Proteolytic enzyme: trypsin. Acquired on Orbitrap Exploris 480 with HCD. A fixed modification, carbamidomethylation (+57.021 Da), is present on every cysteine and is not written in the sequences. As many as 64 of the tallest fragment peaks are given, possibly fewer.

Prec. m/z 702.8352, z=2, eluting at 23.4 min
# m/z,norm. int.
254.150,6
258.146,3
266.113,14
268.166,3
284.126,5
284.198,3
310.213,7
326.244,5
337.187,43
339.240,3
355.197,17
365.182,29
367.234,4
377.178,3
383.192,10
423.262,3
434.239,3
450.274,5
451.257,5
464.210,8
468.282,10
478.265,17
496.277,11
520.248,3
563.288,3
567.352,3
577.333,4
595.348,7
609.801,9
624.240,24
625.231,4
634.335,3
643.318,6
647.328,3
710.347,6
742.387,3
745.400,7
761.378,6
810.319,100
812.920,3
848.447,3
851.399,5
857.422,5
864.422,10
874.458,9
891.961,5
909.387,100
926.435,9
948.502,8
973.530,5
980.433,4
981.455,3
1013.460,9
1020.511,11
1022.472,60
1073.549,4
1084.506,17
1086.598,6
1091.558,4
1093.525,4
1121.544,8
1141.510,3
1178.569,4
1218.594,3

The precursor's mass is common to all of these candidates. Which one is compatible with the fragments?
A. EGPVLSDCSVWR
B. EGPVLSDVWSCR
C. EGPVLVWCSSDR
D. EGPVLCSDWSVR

C.

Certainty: 99%
Peaks accounted for: 254.15 (internal GPV), 266.11 (b3-H2O), 284.13 (b3), 310.21 (internal PVL), 355.20 (a4), 365.18 (b4-H2O), 367.23 (internal GPVL), 377.18 (y3), 383.19 (b4), 464.21 (y4), 468.28 (a5), 478.27 (b5-H2O), 496.28 (b5), 567.35 (a6), 577.33 (b6-H2O), 595.35 (b6), 609.80 (y10++), 624.24 (y5), 810.32 (y6), 909.39 (y7), 1022.47 (y8), 1121.54 (y9), 1218.59 (y10)